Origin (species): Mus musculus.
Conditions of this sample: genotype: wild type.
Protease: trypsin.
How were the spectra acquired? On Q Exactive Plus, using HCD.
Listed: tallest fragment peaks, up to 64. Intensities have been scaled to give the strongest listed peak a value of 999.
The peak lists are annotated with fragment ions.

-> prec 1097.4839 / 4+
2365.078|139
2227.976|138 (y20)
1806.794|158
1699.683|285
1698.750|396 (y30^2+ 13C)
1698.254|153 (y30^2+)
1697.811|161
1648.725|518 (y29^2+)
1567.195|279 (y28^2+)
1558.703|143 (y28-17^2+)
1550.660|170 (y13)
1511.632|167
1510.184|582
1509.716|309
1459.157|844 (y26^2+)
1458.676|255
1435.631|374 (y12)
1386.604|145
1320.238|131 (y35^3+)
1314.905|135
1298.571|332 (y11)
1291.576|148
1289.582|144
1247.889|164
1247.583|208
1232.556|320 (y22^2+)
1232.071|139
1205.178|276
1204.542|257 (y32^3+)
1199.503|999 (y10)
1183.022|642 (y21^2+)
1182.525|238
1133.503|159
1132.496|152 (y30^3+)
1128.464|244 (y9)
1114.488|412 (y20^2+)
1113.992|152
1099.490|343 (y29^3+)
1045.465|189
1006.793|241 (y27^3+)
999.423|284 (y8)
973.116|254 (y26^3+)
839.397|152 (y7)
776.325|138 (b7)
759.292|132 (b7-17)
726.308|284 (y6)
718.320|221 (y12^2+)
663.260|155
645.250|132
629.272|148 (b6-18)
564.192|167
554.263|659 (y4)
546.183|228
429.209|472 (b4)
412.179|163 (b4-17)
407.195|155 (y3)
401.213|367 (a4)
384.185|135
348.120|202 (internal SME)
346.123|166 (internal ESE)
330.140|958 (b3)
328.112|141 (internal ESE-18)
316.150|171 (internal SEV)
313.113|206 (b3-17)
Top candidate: SQNVSMESEVYDTPENIVHGSGSQ[+0.9840]LFDHVAEC[+57.0215]LGDFMEK
Estimated probability: 55%
Alternative assignments: SQNVSMESEVYDTPEN[+0.9840]IVHGSGSQLFDHVAEC[+57.0215]LGDFMEK (30%)
Protein match: Hexokinase-1 (Hk1, P17710); Protein positions: 158-196